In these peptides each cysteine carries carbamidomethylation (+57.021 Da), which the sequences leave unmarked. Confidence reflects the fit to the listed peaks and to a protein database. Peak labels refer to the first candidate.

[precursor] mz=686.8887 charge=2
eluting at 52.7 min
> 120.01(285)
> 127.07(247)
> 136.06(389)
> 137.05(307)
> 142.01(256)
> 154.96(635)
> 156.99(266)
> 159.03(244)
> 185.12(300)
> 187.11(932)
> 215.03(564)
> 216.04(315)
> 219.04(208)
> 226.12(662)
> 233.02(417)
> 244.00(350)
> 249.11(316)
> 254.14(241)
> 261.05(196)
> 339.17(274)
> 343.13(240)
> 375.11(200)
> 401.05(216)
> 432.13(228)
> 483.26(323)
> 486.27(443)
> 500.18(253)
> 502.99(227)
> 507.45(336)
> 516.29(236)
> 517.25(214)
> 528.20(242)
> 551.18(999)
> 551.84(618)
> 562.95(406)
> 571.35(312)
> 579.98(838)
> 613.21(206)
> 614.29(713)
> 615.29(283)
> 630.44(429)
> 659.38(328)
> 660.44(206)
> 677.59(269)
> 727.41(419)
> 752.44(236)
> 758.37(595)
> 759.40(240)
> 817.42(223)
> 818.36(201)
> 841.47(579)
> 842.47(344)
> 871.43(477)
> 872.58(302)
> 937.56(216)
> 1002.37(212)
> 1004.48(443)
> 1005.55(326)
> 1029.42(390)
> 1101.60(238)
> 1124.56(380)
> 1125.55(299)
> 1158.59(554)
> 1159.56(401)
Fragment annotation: {"120.01": "imm(F)", "136.06": "imm(Y)", "154.96": "y1", "187.11": "a2", "215.03": "b2", "226.12": "y2", "244.00": "a3", "254.14": "b3-18", "339.17": "y3", "486.27": "y4", "502.99": "y8^2+", "551.18": "y9^2+", "579.98": "y10^2+", "614.29": "y5", "615.29": "y5 13C", "630.44": "y11^2+", "727.41": "y6", "759.40": "b7", "841.47": "y7", "842.47": "y7 13C", "1004.48": "y8", "1005.55": "y8 13C", "1101.60": "y9", "1158.59": "y10", "1159.56": "y10 13C"}
Possible peptides: {"ITGPYNIQFIAK(+8)": "very high"}
Theoretical neutral mass: 1371.7642 Da; Error: -1.0 ppm; Share of listed intensity explained: 51%; Bond coverage: 11 of 11; Protein: Multifunctional protein URA2 (URA2, P07259); Protein positions: 1242-1253; Protein's organism: Saccharomyces cerevisiae; Neutral mass: 1371.763 Da

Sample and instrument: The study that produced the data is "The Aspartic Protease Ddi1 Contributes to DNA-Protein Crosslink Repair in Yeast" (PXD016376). The sample comes from Saccharomyces cerevisiae. Chromatin pellets in 8 M urea, reduced/alkylated, Benzonase plus LysC then trypsin digestion, C18 desalting; 50 cm C18 nano-LC (nLC1000) on Orbitrap Fusion, HCD/EThcD fragmentation, ion-trap MS/MS, SILAC quantification. The sample: material: chromatin fraction. Enzyme: trypsin. Instrument: Orbitrap Fusion; fragmentation: HCD. Expect fragment mass errors of up to 0.5 m/z.